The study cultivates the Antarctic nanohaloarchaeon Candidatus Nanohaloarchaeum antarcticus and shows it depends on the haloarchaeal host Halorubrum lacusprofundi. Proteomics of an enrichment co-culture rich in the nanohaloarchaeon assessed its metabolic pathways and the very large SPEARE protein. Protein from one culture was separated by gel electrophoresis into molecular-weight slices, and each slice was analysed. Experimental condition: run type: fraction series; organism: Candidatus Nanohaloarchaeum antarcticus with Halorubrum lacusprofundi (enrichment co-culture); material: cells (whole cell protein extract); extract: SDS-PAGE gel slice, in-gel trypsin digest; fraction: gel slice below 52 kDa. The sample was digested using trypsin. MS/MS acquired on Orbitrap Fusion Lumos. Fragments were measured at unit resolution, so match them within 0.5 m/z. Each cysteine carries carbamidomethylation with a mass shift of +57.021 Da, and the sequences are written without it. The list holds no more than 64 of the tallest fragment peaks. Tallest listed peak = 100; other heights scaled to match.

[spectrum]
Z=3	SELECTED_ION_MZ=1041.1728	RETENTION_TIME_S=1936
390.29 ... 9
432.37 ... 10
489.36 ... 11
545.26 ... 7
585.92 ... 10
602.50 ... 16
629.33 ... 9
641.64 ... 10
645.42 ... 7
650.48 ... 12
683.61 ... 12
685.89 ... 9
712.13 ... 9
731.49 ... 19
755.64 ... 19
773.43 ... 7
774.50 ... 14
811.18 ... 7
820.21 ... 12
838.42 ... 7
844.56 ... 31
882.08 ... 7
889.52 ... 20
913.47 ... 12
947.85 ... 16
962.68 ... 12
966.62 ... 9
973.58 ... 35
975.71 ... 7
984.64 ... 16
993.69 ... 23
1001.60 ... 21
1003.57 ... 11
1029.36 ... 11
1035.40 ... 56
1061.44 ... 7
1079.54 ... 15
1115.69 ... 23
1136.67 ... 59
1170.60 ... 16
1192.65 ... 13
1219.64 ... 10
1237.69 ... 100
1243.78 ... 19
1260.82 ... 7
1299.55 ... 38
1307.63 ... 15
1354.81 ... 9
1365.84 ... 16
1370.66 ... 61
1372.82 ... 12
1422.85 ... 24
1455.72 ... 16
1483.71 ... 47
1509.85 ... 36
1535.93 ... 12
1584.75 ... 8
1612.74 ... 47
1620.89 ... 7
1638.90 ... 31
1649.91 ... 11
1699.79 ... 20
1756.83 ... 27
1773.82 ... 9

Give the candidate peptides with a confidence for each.
[Gln->pyro-Glu]-QNTSNTQRQEEAIESGKTYELEIVGTGR - 0.99

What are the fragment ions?
y4 at 390.29 | y5 at 489.36 | b10^2+ at 585.92 | y6 at 602.50 | b6 at 629.33 | b11^2+ at 650.48 | y12^2+ at 683.61 | b12^2+ at 685.89 | y13^2+ at 712.13 | y7 at 731.49 | y14^2+ at 755.64 | y15-H2O^2+ at 811.18 | y15^2+ at 820.21 | y8 at 844.56 | b8 at 913.47 | y9 at 973.58 | b18-H2O^2+ at 984.64 | b18^2+ at 993.69 | precursor-H2O^3+ at 1035.40 | y10 at 1136.67 | b10 at 1170.60 | y11-H2O at 1219.64 | y11 at 1237.69 | b22^2+ at 1260.82 | b11 at 1299.55 | y24^2+ at 1354.81 | y12 at 1365.84 | b12 at 1370.66 | y13 at 1422.85 | a13 at 1455.72 | b13 at 1483.71 | y14 at 1509.85 | a14 at 1584.75 | b14 at 1612.74 | y15-H2O at 1620.89 | y15 at 1638.90 | b15 at 1699.79 | b16 at 1756.83

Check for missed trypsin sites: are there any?
The chain stayed uncut after R8 and K17, which makes 2.

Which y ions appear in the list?
y4, y5, y6, y7, y8, y9, y10, y11, y12, y13, y14, y15 and y24.

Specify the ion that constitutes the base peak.
m/z 1237.69 represents y11, namely the last 11 residues (TYELEIVGTGR), charge 1+.

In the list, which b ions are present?
b6, b8, b10, b11, b12, b13, b14, b15, b16, b18 and b22.